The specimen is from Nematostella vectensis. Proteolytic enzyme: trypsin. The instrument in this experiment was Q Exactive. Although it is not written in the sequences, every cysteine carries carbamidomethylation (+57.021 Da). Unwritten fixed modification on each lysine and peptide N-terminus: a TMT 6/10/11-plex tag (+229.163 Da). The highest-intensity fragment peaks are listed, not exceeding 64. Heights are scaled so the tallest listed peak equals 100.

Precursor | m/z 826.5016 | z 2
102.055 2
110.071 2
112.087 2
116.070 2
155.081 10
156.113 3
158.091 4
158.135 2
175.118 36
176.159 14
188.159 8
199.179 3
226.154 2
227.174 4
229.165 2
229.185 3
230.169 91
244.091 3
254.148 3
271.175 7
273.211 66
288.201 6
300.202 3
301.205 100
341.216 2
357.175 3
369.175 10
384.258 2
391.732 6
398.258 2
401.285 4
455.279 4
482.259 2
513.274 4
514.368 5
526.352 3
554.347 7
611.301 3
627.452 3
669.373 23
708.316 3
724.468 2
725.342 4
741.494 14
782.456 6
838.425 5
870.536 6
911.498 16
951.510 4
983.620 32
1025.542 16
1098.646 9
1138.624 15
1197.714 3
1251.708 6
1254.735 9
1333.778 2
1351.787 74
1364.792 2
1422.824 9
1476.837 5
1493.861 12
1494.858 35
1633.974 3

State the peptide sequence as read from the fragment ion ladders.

The uncharged mass of the precursor at m/z 826.5016 (2+) is 1650.989 Da.

y ladder, read from the C-terminal end, beginning with water plus a proton (19.018):
y1 175.118: +156.100 = R
y2 288.201: +113.083 = L/I
y3 401.285: +113.084 = L/I
y4 514.368: +113.083 = L/I
y5 627.452: +113.084 = L/I
y6 741.494: +114.042 = N
y7 870.536: +129.042 = E
y8 983.620: +113.084 = L/I
y9 1098.646: +115.026 = D
y10 1197.714: +99.068 = V
y11 1254.735: +57.021 = G
y12 1351.787: +97.052 = P
Going from the last y ion to the whole peptide (MH+): 300.21 = A with the terminal +229.16

b ladder as read from the N-terminus, with a proton (1.007) as the base:
b1 301.205: +300.198 = A with the terminal +229.16
b2 398.258: +97.053 = P
b3 455.279: +57.021 = G
b4 554.347: +99.068 = V
b5 669.373: +115.026 = D
b6 782.456: +113.083 = L/I
b7 911.498: +129.042 = E
b8 1025.542: +114.044 = N
b9 1138.624: +113.082 = L/I
b10 1251.708: +113.084 = L/I
b11 1364.792: +113.084 = L/I
Going from the last b ion to the whole peptide (MH+ minus water): 269.19 = a gap consistent with L/I + R

Answer: the peptide is APGVDLENILILR, with calculated mass 1650.987 Da. The masses do not tell L from I, so that choice is not read from the ladders.

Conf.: 0.99
Labelled peaks: 175.12 y(1); 288.20 y(2); 401.29 y(3); 514.37 y(4); 627.45 y(5); 741.49 y(6); 870.54 y(7); 983.62 y(8); 1098.65 y(9); 1197.71 y(10); 1254.74 y(11); 1351.79 y(12); 301.21 b(1); 398.26 b(2); 455.28 b(3); 554.35 b(4); 669.37 b(5); 782.46 b(6); 911.50 b(7); 1025.54 b(8); 1138.62 b(9); 1251.71 b(10); 1364.79 b(11); 158.09 y(1)-NH3; 271.18 y(2)-NH3; 384.26 y(3)-NH3; 724.47 y(6)-NH3; 1333.78 y(12)-H2O; 273.21 a(1); 526.35 a(4); 155.08 int(PG); 199.18 int(IL-CO); 227.17 int(IL); 244.09 int(EN); 254.15 int(PGV); 341.22 int(NIL); 357.18 int(LEN); 369.18 int(PGVD); 482.26 int(PGVDL); 611.30 int(PGVDLE); 102.06 imm E; 112.09 imm R-NH3; 230.17 cleaved tag